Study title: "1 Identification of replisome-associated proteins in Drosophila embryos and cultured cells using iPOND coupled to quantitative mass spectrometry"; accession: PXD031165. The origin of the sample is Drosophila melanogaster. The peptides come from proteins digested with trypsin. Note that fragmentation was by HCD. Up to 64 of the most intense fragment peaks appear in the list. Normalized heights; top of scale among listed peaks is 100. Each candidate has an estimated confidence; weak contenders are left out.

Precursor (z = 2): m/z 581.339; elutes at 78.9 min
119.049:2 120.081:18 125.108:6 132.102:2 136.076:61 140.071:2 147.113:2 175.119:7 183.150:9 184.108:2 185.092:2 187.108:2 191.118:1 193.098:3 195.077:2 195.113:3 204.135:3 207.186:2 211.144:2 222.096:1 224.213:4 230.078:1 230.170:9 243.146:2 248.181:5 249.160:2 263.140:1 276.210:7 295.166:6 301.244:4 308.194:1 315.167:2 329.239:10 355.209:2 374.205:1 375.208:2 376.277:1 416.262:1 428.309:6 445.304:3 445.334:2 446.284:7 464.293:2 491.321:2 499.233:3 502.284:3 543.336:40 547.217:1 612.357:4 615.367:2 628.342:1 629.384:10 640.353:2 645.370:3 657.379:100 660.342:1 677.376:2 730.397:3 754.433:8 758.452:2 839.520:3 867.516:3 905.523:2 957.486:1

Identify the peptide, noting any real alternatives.
* (+229.16)-VVDNPIYL (almost certain)

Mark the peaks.
b4 657.379
imm Y 136.076
b3 543.336
a4 629.384
b1 329.239
int. PI-28 183.150
intact tag 230.170
b5 754.433
y2 295.166
b2 428.309
a1 301.244
b6 867.516
a6 839.520
b4-17 640.353
int. PI 211.144
y1 132.102
int. DN 230.078

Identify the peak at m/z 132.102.
The signal at m/z 132.102 corresponds to y1, namely the last residue (L), charge 1+.

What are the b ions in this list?
b1, b2, b3, b4, b5 and b6.